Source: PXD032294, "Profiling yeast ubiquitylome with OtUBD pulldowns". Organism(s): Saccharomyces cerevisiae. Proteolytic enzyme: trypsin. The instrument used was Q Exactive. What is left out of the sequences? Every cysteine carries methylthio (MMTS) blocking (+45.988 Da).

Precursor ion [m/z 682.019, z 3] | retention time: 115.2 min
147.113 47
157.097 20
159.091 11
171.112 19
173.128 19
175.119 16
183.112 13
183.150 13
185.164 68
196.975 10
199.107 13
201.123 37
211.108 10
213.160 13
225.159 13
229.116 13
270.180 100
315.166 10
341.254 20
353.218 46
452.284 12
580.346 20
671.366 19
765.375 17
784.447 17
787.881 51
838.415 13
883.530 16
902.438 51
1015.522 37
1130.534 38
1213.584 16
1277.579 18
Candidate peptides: {"VGLVTPTVM[+15.9949]DIHTSEMGIK": "near certain, 99%"}
Calculated mass: 2043.0380 Da | Matched intensity: 72% | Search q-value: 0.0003 | From protein: Lipid droplet-associated triacylglycerol lipase (YPR147C, Q06522) | Residues the ladder does not order: V1-G2, V4-T5, P6-V8, T13-I18
Assigned peaks:
y1	147.11
y7	765.38
y8	902.44
y9	1015.52
y10	1130.53
y11	1277.58
y14++	787.88
b2	157.10
b3	270.18
y11-CH4SO	1213.58
b5-H2O	452.28
GL internal	171.11
VT-CO internal	173.13
VT-H2O internal	183.11
LV-CO internal	185.16
TP internal	199.11
VT internal	201.12
LV internal	213.16
DI internal	229.12